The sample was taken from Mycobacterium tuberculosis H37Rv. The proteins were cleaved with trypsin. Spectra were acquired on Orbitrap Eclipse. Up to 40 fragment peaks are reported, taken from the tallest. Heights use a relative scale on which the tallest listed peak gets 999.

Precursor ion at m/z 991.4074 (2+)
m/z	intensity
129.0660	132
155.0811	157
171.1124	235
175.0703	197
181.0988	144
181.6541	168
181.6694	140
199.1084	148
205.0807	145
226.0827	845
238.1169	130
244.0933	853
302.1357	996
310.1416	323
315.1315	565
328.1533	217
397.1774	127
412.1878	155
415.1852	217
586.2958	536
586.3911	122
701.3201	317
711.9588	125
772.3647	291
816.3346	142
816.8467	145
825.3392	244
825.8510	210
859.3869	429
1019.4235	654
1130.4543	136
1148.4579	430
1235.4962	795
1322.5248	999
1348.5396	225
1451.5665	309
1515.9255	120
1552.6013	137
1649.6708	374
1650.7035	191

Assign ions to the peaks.
y2 205.0807; y3 302.1357; y5 586.2958; y6 701.3201; y7 772.3647; y8 859.3869; y9 1019.4235; y10 1148.4579; y11 1235.4962; y12 1322.5248; y13 1451.5665; y15 1649.6708; y15 2+ 825.3392; b2 175.0703; b15 1552.6013; y10-H2O 1130.4543; b3-H2O 244.0933; b4-H2O 315.1315; b5-H2O 412.1878; b9-H2O 816.3346; internal PG 155.0811; internal PT-CO 171.1124; internal PT-H2O 181.0988; internal PT 199.1084

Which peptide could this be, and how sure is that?
SSSAPTESSEC(+57.02)SADRQPGE 99%

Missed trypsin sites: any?
1 missed: after R15.

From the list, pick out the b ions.
b2 and b15.

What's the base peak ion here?
Ion y12 is the peak at m/z 1322.5248: the last 12 residues (SSECSADRQPGE), charge 1+.